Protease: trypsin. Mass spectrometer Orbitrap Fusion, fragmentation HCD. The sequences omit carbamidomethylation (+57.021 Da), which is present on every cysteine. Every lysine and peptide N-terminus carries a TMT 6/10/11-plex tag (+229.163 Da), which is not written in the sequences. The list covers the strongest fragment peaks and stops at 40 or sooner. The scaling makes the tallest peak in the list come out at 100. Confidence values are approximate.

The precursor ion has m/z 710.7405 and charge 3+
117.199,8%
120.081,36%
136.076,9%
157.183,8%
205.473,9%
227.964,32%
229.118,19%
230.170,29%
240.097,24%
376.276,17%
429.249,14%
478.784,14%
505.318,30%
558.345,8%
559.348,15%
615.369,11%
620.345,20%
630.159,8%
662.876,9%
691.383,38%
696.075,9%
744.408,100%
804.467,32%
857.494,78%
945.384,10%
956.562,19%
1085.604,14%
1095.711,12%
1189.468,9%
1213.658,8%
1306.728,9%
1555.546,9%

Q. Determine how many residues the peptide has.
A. 16 residues in total.

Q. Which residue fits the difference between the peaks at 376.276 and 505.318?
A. A difference of 129.042 is observed; it matches glutamate (E), residue mass 129.043.

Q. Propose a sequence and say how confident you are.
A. LSGGAELVEQLLAN[Deamidated]EK (confidence 0.98)

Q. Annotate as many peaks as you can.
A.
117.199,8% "?"
120.081,36% "?"
136.076,9% "?"
157.183,8% "?"
205.473,9% "?"
227.964,32% "?"
229.118,19% "int VE"
230.170,29% "cleaved tag"
240.097,24% "?"
376.276,17% "y1"
429.249,14% "?"
478.784,14% "?"
505.318,30% "y2"
558.345,8% "?"
559.348,15% "?"
615.369,11% "b5"
620.345,20% "y3"
630.159,8% "?"
662.876,9% "?"
691.383,38% "y4"
696.075,9% "?"
744.408,100% "b6"
804.467,32% "y5"
857.494,78% "b7"
945.384,10% "?"
956.562,19% "b8"
1085.604,14% "b9"
1095.711,12% "?"
1189.468,9% "?"
1213.658,8% "b10"
1306.728,9% "?"
1555.546,9% "?"

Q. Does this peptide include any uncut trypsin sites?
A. No site was missed.

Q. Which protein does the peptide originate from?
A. histidine--tRNA ligase (HisRS, Q8IQX8), residues 318 to 333.

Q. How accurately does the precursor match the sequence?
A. By calculation the m/z is 710.7401, which means an error of +0.5 ppm.